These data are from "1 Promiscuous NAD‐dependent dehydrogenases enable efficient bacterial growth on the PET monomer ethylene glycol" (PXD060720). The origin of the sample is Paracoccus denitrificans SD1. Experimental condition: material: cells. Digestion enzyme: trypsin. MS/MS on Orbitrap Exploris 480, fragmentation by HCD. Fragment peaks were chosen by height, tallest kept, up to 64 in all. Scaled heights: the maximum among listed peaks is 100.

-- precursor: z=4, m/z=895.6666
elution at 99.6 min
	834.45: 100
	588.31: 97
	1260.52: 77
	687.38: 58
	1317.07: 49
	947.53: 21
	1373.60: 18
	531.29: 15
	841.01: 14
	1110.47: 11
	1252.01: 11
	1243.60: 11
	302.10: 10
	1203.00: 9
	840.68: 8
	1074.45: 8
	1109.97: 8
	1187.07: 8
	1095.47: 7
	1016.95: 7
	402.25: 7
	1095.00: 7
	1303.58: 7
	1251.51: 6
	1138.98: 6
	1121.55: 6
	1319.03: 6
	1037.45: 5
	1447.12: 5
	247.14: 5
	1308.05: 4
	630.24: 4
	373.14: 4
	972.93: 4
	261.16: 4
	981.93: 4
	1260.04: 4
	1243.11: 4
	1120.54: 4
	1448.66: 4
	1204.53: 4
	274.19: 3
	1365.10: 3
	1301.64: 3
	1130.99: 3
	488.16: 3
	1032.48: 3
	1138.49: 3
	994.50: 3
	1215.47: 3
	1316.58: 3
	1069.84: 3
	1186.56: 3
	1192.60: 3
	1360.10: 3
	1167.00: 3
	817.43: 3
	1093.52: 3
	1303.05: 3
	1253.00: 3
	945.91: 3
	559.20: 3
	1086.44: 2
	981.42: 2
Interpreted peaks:
m/z 274.19: y2 +VR
m/z 402.25: y3 +Q
m/z 531.29: y4 +E
m/z 588.31: y5 +G
m/z 687.38: y6 +V
m/z 834.45: y7 +F
m/z 947.53: y8 +I
m/z 1069.84: y28^3
m/z 1093.52: y29^3 +A
m/z 302.10: b3 +N[+0.9840]GE
m/z 373.14: b4 +A
m/z 488.16: b5 +D
m/z 559.20: b6 +A
m/z 630.24: b7 +A
m/z 1215.47: b12
m/z 972.93: b18^2
m/z 1037.45: b19^2 +E
m/z 1138.49: b21^2 +DS
m/z 1203.00: b22^2 +E
m/z 1260.52: b23^2 +D
m/z 840.68: b23^3
m/z 1317.07: b24^2 +L
m/z 1373.60: b25^2 +I
m/z 1447.12: b26^2 +F
m/z 817.43: y7-17
m/z 1251.51: b23-18^2
m/z 1252.01: b23-17^2
m/z 1308.05: b24-18^2
m/z 1365.10: b25-17^2
m/z 247.14: FV internal
m/z 261.16: IF internal
m/z 841.01: b23^3 isotope
Possible sequences:
- N[+0.9840]GEADAAFGDHEVMRPFVEDSEDLIFVGEQVR	fairly confident
Elemental formula: C155H231N41O55S
Monoisotopic mass: 3578.6260 Da
Explained intensity: 79%
Bond coverage: 18 of 31
Source protein: Amino acid ABC transporter substrate-binding protein, PAAT family (Pden_3705, A1B8C8)
Observed mass: 3578.637 Da
Residues the ladder does not order: N1-E3, F8-E12, V13-V18, D20-S21, V31-R32